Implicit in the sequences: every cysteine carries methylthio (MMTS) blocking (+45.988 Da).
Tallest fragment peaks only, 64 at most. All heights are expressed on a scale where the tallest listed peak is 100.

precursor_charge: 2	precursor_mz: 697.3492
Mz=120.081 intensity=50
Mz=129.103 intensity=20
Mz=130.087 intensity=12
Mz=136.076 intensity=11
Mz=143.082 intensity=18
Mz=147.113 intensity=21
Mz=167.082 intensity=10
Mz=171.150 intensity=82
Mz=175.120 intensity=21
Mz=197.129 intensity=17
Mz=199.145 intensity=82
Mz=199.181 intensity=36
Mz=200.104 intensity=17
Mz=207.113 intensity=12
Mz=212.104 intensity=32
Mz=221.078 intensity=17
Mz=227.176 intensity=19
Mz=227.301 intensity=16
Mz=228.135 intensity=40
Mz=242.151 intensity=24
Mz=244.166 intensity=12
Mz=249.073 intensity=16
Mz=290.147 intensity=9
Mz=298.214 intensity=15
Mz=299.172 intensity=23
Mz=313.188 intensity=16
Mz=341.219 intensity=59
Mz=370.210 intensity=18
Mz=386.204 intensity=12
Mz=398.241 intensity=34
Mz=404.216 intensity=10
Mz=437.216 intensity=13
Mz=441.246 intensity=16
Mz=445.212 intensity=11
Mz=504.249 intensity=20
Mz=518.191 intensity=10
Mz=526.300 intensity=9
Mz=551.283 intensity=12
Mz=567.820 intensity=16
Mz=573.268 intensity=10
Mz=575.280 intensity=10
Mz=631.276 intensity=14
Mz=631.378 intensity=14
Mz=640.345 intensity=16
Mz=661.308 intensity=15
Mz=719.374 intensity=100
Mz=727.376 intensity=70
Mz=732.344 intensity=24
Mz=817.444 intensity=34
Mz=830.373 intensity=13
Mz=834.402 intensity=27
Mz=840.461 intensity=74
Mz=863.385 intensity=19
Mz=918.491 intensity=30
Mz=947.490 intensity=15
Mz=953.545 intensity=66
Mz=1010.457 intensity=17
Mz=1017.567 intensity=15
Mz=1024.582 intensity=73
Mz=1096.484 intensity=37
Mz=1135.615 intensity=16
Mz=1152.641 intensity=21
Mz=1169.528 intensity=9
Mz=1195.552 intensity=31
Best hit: VVVCIDPAFEQK
Chance of being right: 0.99
Theoretical neutral mass: 1392.6781 Da
Mass error: +4.1 ppm
Share of listed intensity explained: 33%
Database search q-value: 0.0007
Observed mass: 1392.684 Da
Order not shown by the fragments: P7-A8, E10-Q11
Peaks accounted for: 120.081 [imm F]; 129.103 [y1-H2O]; 130.087 [y1-NH3]; 147.113 [y1]; 171.150 [a2]; 199.145 [b2]; 298.214 [b3]; 386.204 [y3-H2O]; 404.216 [y3]; 445.212 [internal-PAFE]; 551.283 [y4]; 573.268 [internal-PAFEQ]; 719.374 [y6]; 834.402 [y7]; 947.490 [y8]; 1096.484 [y9]; 1195.552 [y10]

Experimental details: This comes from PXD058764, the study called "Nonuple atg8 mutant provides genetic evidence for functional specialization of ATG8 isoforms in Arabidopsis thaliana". Species: Arabidopsis thaliana. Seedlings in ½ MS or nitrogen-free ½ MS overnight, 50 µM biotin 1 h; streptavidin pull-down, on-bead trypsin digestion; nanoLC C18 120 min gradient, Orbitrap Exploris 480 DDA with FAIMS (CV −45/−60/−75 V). Sample details: strain: Col-0; material: seedlings, 7-day-old; extract: streptavidin pull-down of biotinylated proteins, on-bead trypsin digest. The enzyme used for digestion was trypsin. Which instrument and fragmentation? Orbitrap Exploris 480 and HCD.